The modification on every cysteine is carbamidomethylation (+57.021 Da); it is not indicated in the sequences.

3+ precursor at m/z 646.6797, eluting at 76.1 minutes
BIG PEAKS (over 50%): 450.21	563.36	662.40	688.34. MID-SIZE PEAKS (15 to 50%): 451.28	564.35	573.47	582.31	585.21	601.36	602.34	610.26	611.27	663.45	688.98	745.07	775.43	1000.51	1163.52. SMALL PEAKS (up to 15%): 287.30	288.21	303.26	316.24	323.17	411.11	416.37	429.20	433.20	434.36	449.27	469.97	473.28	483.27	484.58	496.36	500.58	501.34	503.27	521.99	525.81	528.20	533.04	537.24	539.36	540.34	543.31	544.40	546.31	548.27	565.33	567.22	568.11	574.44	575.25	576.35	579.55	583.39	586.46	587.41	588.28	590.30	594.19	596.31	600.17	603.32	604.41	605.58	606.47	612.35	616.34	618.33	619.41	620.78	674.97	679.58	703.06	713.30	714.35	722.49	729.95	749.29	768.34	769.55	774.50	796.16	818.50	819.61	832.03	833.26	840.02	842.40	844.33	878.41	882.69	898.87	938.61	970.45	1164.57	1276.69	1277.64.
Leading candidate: [+42.0106]-DLKELTEEYLVLFQR, fair
Marked peaks: 450.21 y3+, 688.34 b11++, 563.36 y4+, 662.40 y5+, 745.07 b12++, 582.31 b9++, 1163.52 b9+, 451.28 y3+ 13C, 663.45 y5+ 13C, 775.43 y6+, 1000.51 b8+, 564.35 y4+ 13C, 573.47 b9-H2O++, 1164.57 b9+ 13C, 818.50 b13++, 1277.64 b10+ 13C, 1276.69 b10+, 433.20 y3-NH3+, 679.58 b11-H2O++, 528.20 b4+, 303.26 y2+, 469.97 y7++, 938.61 y7+, 546.31 y4-NH3+

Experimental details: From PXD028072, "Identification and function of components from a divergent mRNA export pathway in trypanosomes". Source species: Trypanosoma cruzi Dm28c. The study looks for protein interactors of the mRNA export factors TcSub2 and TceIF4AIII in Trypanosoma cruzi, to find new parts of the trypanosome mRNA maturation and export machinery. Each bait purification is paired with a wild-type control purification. Sample conditions: strain: Dm28c; genotype: wild type. The peptides result from digestion with trypsin. The instrument used was LTQ Orbitrap XL ETD. Fragment masses are of low resolution, good to about 0.5 m/z.